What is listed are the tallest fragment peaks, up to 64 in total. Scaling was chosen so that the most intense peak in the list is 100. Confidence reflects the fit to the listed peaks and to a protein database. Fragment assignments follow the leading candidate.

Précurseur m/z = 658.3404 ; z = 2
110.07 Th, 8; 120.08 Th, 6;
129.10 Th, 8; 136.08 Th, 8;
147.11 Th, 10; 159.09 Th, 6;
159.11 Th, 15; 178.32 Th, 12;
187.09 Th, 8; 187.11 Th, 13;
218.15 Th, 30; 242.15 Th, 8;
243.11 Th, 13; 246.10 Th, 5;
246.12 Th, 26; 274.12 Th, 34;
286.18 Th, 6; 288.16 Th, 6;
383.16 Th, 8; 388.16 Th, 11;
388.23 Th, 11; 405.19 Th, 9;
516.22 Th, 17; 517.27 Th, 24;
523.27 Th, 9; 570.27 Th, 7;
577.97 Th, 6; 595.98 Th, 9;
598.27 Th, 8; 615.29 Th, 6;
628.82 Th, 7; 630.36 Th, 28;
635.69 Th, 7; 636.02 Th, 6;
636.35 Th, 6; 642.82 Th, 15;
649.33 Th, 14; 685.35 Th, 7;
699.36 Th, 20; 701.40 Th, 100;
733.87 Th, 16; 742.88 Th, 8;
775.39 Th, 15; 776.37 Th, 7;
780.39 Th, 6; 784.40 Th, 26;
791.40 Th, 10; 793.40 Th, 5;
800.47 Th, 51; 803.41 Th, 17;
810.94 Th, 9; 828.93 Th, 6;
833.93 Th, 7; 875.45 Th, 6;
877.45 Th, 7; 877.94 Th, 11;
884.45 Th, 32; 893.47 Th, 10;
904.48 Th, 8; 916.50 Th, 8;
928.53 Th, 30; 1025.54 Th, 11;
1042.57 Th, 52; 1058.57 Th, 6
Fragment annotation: 159.09 -> immonium W; 243.11 -> int. NQ; 246.12 -> a2+; 274.12 -> b2+; 388.16 -> b3+; 388.23 -> y3+; 516.22 -> b4+; 517.27 -> y4+; 615.29 -> b5+; 630.36 -> y5+; 649.33 -> parent-H2O++; 701.40 -> y6+; 800.47 -> y7+; 928.53 -> y8+; 1025.54 -> y9-NH3+; 1042.57 -> y9+
Best hit: SWNQVALEVNR, probability 99%
Elemental formula: C57H90N18O18
Error: -1.4 ppm
Cleavages seen: 7 of 10
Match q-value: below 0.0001
Cleavage: one end was not made by the enzyme
Residues whose order the peaks leave open: S1-W2, V9-R11

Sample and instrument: Species listed for the study: Yarrowia lipolytica and Rhodotorula toruloides. Digestion enzyme: trypsin. Fragmentation | HCD.